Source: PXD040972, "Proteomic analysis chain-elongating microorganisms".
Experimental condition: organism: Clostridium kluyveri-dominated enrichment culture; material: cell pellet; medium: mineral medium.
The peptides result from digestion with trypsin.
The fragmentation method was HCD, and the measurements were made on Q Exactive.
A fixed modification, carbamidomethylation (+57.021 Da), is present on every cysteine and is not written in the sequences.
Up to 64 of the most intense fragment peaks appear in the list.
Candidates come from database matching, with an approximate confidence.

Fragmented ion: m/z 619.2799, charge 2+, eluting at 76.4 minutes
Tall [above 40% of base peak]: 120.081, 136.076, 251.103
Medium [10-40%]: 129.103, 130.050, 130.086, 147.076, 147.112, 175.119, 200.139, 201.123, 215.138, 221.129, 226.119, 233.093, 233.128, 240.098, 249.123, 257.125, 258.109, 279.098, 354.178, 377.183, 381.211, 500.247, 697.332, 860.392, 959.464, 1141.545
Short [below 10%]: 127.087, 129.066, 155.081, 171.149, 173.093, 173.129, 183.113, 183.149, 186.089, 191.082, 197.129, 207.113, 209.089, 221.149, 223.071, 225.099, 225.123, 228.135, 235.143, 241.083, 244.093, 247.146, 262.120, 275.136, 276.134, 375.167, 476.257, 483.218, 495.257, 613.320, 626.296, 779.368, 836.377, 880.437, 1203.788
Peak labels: 147.112 -> y1, 381.211 -> y3, 495.257 -> y4, 626.296 -> y5, 697.332 -> y6, 860.392 -> y7, 959.464 -> y8, 279.098 -> b2, 129.103 -> y1-H2O, 130.086 -> y1-NH3, 251.103 -> a2, 120.081 -> imm. F, 136.076 -> imm. Y
Sequence: DYVYAMNSFK
Match confidence: very high, 99%
PTMs: none
Elemental formula: C57H80N12O17S
Mass error: -2.6 ppm
Matched intensity: 41%
Bonds covered: 7 of 9
Residues the ladder does not order: D1-Y2, S8-F9